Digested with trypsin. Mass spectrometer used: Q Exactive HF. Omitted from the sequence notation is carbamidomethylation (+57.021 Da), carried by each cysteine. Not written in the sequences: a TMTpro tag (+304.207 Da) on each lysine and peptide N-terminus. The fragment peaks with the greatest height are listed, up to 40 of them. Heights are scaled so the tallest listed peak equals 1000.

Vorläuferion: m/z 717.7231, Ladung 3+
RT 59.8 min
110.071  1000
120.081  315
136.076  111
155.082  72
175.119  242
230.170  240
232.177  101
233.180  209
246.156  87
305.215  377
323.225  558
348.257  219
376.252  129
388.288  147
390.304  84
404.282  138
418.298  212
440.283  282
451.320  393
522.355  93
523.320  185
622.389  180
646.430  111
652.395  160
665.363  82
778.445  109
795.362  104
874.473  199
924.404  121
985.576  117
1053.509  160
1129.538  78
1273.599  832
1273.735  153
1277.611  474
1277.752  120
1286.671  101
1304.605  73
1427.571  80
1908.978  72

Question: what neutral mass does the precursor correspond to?
It comes to 2150.147 Da, via (m/z − 1.00728) × 3.

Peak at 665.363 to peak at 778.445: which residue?
The gap amounts to 113.082; the matching residue is leucine or isoleucine (L/I) at residue mass 113.084.

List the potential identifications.
LCSICDLPVHSNK
Confidence in the match: confident
Runners-up: none found

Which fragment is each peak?
451.320: y1 | 652.395: y3 | 985.576: y6 | 418.298: b1 | 665.363: b3 | 778.445: b4 | 1053.509: b6 | 390.304: a1 | 110.071: imm. H | 305.215: whole tag

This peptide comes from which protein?
Matrin-3 (Matr3, P43244), residues 292 to 304 (shared; other genes: 1).

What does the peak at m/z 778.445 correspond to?
The peak at m/z 778.445 comes from b4, that is, the first 4 residues (LCSI), charge 1+.

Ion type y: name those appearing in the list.
y1, y3 and y6.